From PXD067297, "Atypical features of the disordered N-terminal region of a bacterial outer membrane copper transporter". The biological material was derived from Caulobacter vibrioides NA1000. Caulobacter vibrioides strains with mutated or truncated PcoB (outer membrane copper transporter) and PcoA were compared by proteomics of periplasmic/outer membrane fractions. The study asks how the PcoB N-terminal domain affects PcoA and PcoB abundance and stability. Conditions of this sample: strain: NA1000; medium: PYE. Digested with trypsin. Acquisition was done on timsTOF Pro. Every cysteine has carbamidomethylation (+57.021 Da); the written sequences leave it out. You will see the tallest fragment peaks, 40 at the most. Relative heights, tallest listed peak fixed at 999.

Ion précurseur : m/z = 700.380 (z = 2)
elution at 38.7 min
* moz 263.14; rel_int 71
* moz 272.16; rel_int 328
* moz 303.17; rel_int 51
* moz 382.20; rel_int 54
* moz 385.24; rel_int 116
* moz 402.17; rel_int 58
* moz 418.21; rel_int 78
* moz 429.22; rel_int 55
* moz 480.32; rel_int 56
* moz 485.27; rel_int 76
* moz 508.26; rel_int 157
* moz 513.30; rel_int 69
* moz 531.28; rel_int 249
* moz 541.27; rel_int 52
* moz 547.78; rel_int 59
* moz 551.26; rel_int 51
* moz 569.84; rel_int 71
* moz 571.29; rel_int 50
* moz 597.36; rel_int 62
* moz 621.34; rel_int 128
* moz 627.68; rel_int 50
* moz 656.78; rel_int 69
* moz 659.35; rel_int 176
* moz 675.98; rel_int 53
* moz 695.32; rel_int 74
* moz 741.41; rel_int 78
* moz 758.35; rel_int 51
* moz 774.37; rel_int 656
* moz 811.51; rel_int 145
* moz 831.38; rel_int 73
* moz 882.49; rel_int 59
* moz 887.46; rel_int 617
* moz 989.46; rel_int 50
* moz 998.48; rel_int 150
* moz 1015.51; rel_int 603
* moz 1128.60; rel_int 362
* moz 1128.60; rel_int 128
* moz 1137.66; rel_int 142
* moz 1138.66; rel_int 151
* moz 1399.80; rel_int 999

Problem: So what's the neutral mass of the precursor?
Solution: Neutral mass = 2 × (m/z − 1.00728) = 1398.745 Da.

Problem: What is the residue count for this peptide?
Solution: Length: 12 residues.

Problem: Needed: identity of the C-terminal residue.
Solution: Arginine (R)

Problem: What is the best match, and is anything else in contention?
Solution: SALIQLDQLDQR (99%)

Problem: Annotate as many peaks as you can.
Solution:
- b3, 272.16
- b4, 385.24
- y3, 418.21
- y8++, 508.26
- b5, 513.30
- y4, 531.28
- y10++, 621.34
- y5, 659.35
- b7, 741.41
- y6, 774.37
- y7, 887.46
- y8-NH3, 998.48
- y8, 1015.51
- y9, 1128.60

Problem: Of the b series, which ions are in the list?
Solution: b3, b4, b5 and b7.